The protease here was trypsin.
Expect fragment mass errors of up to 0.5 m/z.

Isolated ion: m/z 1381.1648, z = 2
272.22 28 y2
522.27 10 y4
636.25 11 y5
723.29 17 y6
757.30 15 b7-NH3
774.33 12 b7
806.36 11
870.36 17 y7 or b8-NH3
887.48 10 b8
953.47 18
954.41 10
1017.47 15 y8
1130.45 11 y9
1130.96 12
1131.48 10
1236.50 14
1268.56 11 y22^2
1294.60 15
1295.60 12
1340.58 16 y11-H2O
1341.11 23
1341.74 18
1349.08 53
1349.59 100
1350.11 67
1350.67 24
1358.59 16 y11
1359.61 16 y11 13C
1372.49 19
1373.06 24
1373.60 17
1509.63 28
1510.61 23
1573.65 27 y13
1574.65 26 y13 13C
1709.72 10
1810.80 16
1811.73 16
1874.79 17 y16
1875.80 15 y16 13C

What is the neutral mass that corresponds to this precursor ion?
Mass (neutral) 2760.315 Da, computed as (m/z − 1.00728) × 2.

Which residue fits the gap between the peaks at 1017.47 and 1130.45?
The residue mass of leucine or isoleucine (L/I) is 113.08, which matches the gap of 112.98.

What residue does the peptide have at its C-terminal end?
R, arginine.

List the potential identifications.
IIC(+57.02)DNTGITTVSKNNIFM(+15.99)SNSYPR (confidence 99%)

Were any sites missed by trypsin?
Missed after K13; count 1.

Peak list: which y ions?
y2, y4, y5, y6, y8, y9, y11, y13, y16 and y22.

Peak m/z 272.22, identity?
That peak, m/z 272.22, is y2: the last 2 residues (PR), charge 1+.